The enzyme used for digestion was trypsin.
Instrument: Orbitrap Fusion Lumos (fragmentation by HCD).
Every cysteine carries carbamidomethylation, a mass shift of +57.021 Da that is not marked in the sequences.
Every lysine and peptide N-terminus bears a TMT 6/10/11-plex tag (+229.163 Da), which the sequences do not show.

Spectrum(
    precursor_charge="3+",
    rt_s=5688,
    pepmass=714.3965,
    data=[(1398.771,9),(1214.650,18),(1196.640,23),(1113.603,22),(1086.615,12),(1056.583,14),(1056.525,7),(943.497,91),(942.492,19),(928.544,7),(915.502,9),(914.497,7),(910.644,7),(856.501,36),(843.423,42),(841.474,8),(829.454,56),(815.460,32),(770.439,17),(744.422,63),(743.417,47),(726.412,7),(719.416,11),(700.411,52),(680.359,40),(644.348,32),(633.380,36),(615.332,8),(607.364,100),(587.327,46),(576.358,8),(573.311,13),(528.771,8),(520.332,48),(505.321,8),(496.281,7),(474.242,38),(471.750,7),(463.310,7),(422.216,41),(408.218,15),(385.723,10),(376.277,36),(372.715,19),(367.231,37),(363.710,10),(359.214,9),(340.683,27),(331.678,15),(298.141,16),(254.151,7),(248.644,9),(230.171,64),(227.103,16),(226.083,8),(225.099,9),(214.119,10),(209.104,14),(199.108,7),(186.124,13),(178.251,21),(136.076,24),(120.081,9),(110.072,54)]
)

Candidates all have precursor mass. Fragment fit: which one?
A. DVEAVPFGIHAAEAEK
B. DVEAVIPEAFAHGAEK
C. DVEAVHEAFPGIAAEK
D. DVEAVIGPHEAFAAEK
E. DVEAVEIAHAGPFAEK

B, namely DVEAVIPEAFAHGAEK. The matched b and y ions number 7 for A, 12 for B, 7 for C, 8 for D and 8 for E.

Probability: 98%
Matched peaks:
- 376.28: y1
- 505.32: y2
- 576.36: y3
- 633.38: y4
- 770.44: y5
- 385.72: y5^2+
- 841.47: y6
- 1398.77: y11
- 573.31: b3
- 644.35: b4
- 743.42: b5
- 856.50: b6
- 298.14: int(PEA)
- 110.07: imm. H
- 120.08: imm. F
- 230.17: intact tag